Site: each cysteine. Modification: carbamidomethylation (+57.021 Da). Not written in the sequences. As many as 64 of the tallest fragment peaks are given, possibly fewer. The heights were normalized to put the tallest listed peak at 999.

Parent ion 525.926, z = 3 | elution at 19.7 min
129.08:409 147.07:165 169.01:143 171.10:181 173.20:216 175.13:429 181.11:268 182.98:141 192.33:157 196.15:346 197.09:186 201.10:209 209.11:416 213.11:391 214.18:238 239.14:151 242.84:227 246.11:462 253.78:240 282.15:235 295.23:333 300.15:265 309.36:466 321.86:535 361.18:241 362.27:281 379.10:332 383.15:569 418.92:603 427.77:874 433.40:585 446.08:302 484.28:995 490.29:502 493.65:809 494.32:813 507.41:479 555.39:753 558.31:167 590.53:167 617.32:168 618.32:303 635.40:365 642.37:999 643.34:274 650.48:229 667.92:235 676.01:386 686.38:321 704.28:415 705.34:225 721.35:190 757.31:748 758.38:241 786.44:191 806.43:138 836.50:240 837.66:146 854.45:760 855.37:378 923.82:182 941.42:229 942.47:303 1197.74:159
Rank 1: QIHAGQSPDSATHAR
Certainty: 99%
Explained intensity: 47%
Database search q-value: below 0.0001
Ions assigned:
y1: 175.13
y2: 246.11
y3: 383.15
y3++: 192.33
y4: 484.28
y4++: 242.84
y5: 555.39
y6: 642.37
y6++: 321.86
y7: 757.31
y8: 854.45
y8++: 427.77
y9: 941.42
y12: 1197.74
y13++: 667.92
b5: 507.41
b6: 635.40
y12-H2O++: 590.53
b3-H2O: 361.18
b6-H2O: 617.32
b3 or y7++: 379.10
y6 M+1: 643.34
y7 M+1: 758.38
y8 M+1: 855.37

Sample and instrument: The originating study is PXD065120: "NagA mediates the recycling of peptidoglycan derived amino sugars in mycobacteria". Species of origin: Mycolicibacterium smegmatis. Conditions of this sample: material: whole cells; medium: Middlebrook 7H9; time: mid-exponential phase (OD600 0.8); genotype: wild type. Enzymatic digestion was performed using trypsin. The mass spectrometer used for acquisition was Orbitrap Fusion. Fragment m/z values are accurate only to about 0.5.